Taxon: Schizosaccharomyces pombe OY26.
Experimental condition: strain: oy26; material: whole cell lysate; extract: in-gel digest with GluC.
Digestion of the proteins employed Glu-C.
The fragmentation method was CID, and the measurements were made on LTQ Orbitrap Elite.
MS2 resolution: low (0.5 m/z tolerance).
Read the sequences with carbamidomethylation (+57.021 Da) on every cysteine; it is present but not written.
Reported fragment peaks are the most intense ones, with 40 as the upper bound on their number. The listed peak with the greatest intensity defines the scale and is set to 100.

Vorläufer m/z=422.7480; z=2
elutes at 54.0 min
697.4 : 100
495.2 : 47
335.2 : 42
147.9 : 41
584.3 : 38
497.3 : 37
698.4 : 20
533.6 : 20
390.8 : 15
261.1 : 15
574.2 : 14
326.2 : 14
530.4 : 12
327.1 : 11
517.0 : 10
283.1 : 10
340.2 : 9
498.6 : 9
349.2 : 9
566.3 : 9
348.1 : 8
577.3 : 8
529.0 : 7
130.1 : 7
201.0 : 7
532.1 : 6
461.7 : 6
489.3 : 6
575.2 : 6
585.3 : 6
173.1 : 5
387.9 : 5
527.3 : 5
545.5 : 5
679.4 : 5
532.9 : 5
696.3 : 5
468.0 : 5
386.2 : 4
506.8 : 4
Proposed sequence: LGRVASLE
Certainty: 65%
Also possible: RVAVASLE, 35%
More than one sequence is compatible with the scan.
Ions assigned (best match):
697.4 : 100 (b(7))
495.2 : 47 (?)
335.2 : 42 (?)
147.9 : 41 (y(1))
584.3 : 38 (b(6))
497.3 : 37 (b(5))
698.4 : 20 (b(7) M+1)
533.6 : 20 (?)
390.8 : 15 (?)
261.1 : 15 (y(2))
574.2 : 14 (?)
326.2 : 14 (?)
530.4 : 12 (?)
327.1 : 11 (b(3))
517.0 : 10 (?)
283.1 : 10 (?)
340.2 : 9 (?)
498.6 : 9 (?)
349.2 : 9 (b(7)^2+)
566.3 : 9 (b(6)-H2O)
348.1 : 8 (y(3))
577.3 : 8 (?)
529.0 : 7 (?)
130.1 : 7 (y(1)-H2O)
201.0 : 7 (?)
532.1 : 6 (?)
461.7 : 6 (?)
489.3 : 6 (?)
575.2 : 6 (?)
585.3 : 6 (b(6) M+1)
173.1 : 5 (?)
387.9 : 5 (?)
527.3 : 5 (?)
545.5 : 5 (?)
679.4 : 5 (b(7)-H2O)
532.9 : 5 (?)
696.3 : 5 (?)
468.0 : 5 (?)
386.2 : 4 (?)
506.8 : 4 (?)